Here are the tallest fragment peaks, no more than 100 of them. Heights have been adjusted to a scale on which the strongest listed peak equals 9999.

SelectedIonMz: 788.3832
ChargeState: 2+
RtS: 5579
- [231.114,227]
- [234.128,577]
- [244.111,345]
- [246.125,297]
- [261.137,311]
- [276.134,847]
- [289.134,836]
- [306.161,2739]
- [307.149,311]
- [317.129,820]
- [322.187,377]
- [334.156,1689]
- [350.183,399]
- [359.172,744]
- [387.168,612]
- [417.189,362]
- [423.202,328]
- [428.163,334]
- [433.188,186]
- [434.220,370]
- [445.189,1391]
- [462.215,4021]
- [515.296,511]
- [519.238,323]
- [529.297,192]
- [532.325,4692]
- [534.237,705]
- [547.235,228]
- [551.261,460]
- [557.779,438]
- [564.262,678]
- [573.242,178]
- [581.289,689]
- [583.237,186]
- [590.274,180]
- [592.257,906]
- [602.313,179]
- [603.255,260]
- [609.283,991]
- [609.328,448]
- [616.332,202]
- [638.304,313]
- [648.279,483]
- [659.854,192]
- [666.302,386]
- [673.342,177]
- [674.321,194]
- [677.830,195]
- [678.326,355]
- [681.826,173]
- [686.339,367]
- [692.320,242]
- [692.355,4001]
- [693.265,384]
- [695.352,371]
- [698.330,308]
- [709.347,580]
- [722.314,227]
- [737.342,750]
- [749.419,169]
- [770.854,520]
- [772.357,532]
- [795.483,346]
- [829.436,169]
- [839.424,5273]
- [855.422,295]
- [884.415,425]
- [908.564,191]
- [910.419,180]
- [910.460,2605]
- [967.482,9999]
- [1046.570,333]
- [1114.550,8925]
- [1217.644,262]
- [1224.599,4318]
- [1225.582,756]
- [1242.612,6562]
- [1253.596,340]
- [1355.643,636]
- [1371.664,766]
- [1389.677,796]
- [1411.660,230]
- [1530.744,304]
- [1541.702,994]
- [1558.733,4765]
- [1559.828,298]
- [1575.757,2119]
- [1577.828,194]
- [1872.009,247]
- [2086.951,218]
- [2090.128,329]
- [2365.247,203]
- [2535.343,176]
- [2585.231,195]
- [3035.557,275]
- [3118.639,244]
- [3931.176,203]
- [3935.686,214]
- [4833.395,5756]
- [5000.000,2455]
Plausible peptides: {"WFQFGAFC[+57.0215]PLFR": "70%", "WFQFGAFC[+57.0215]PIFR": "30%"}
What each peak is (best match): 276.13 (FQ internal) | 306.16 (a2+) | 322.19 (y2+) | 334.16 (b2+) | 423.20 (FQF internal) | 434.22 (a3+) | 445.19 (b3-NH3+) | 462.22 (b3+) | 515.30 (y4-NH3+) | 532.33 (y4+) | 557.78 (y9++) | 581.29 (a4+) | 592.26 (b4-NH3+) | 609.28 (b4+) | 666.30 (b5+) | 692.36 (y5+) | 709.35 (a6+) | 737.34 (b6+) | 839.42 (y6+) | 884.42 (b7+) | 910.46 (y7+) | 967.48 (y8+) | 1114.55 (y9+) | 1225.58 (y10-NH3+) | 1242.61 (y10+) | 1389.68 (y11+) | 1575.76 (p+)

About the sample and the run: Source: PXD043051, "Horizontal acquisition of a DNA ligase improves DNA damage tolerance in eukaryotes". Derived from Adineta vaga. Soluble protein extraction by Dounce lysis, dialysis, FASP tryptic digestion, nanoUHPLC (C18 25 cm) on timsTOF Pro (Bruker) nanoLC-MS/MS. Sample details: material: whole animal soluble protein extract. The peptides result from digestion with trypsin. The mass spectrometer used for acquisition was timsTOF Pro.